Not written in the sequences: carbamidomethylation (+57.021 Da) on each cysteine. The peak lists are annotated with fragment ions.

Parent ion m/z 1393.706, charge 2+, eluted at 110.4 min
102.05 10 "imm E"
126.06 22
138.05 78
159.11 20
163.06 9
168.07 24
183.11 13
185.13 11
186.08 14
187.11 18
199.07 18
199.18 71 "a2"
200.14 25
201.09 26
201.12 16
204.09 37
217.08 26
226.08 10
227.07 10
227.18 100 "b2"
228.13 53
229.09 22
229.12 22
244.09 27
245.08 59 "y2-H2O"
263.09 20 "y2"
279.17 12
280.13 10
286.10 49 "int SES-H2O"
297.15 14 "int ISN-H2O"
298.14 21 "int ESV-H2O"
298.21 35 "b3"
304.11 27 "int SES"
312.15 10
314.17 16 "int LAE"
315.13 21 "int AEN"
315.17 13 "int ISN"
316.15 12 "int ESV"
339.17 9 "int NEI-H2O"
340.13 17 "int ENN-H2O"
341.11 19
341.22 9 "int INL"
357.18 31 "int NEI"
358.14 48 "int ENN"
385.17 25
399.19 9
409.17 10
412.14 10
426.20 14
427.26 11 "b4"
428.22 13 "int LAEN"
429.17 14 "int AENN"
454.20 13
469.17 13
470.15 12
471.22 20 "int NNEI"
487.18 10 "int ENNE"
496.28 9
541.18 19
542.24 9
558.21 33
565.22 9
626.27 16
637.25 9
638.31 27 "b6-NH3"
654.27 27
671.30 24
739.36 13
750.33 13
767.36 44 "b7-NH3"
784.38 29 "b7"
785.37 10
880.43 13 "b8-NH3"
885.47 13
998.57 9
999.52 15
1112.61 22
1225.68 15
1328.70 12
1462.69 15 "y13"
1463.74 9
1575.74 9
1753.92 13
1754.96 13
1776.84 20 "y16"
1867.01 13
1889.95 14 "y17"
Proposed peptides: {"LLAENNEIISNIRDSVINLSESVED": 0.90}
Formula: C117H196N32O46 | Backbone bonds with an ion: 8 of 24 | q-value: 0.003 | Organism: Mus musculus | Termini: one end was not made by the enzyme

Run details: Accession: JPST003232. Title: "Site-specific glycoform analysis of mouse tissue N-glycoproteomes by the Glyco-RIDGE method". Organism(s): Mus musculus. Sample conditions: material: stomach. Proteolytic enzyme: trypsin. MS instrument: LTQ Orbitrap Velos.